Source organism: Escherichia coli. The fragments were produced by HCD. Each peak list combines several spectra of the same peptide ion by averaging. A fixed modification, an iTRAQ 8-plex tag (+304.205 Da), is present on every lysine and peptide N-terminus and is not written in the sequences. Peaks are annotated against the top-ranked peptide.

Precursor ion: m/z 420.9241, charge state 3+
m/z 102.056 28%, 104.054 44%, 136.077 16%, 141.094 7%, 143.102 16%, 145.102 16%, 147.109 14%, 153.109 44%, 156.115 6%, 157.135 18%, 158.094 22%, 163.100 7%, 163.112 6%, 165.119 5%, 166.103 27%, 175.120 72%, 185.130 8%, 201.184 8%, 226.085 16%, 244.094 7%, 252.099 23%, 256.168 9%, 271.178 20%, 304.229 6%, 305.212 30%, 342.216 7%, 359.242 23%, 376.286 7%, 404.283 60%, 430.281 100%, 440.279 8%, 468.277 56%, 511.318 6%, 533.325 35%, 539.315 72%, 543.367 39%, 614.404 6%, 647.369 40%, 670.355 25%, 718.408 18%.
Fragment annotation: 175.120 y1 +R, 359.242 y3 +AL, 430.281 y4 +A, 543.367 y5 +L, 614.404 y6 +A, 404.283 b1 +V, 533.325 b2 +E, 647.369 b3 +N, 718.408 b4 +A, 158.094 y1-NH3, 271.178 y2-NH3, 342.216 y3-NH3, 376.286 a1, 157.135 int(AL-CO), 185.130 int(AL), 226.085 int(EN-H2O), 244.094 int(EN), 256.168 int(ALA), 102.056 E immonium, 305.212 intact tag
Potential peptides:
1. VENALAALR 99%
Modified residues: only the fixed ones
Chemical formula: C48[13C]7H97N16[15N]O16
Backbone bonds with an ion: 7 of 8
Protein: 3,4-dihydroxy-2-butanone 4-phosphate synthase (ribB, P0A7J0)
Location: 16-24
Taxon: Escherichia coli